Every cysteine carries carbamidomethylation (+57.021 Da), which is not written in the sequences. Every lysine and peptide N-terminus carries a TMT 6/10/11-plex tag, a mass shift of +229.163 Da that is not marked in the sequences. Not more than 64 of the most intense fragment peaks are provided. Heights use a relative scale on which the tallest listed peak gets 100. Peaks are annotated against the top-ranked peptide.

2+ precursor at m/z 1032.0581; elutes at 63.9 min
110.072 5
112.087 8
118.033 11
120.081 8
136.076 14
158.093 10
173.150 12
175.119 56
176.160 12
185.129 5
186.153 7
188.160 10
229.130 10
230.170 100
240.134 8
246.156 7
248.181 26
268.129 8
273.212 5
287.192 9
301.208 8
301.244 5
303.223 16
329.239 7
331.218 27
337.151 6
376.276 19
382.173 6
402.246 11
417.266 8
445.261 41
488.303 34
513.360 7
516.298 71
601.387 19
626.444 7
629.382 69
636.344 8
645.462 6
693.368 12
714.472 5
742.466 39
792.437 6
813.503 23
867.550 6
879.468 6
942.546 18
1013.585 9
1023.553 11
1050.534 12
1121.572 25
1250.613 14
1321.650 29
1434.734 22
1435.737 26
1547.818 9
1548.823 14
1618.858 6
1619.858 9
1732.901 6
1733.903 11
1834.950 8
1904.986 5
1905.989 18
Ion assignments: tag ion at 230.170, b3 at 516.298, b4 at 629.382, y1 at 175.119, b2 at 445.261, b5 at 742.466, a3 at 488.303, y14 at 1321.650, b1 at 331.218, y15 isotope at 1435.737, y12 at 1121.572, b6 at 813.503, y15 at 1434.734, a4 at 601.387, b7 at 942.546, a1 at 303.223, y13 at 1250.613, y16 isotope at 1548.823, Imm-Y at 136.076, y7 at 693.368, y11 at 1050.534, y18 isotope at 1733.903, precursor-NH3^2+ at 1023.553, y4 at 402.246, y1-NH3 at 158.093, y2-NH3 at 229.130, y16 at 1547.818, y17 isotope at 1619.858, b8 at 1013.585, y6 at 636.344, Imm-R-NH3 at 112.087, a2 at 417.266, y2 at 246.156, y9 at 879.468, y17 at 1618.858, y18 at 1732.901, y8 at 792.437, int(AL) at 185.129, a5 at 714.472
Proposed sequence: TNALLAEAGNSVGAYGVAR (99%)
PTMs: only the fixed ones
Chemical formula: C86[13C]4H148N25[15N]O29
Monoisotopic mass: 2062.1010 Da
Precursor error: +0.3 ppm
Protein match: N-acetyl-gamma-glutamyl-phosphate reductase (argC, Q31NA6)
Position in protein: 195-213
Organism: Synechococcus elongatus
Observed mass: 2062.102 Da
Residues whose order the peaks leave open: G9-N10, A14-Y15, G16-V17

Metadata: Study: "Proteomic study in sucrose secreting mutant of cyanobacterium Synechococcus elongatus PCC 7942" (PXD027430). Organism of origin: Synechococcus elongatus PCC 7942 = FACHB-805. Proteolytic enzyme: trypsin. Tandem mass spectra were obtained on Q Exactive HF.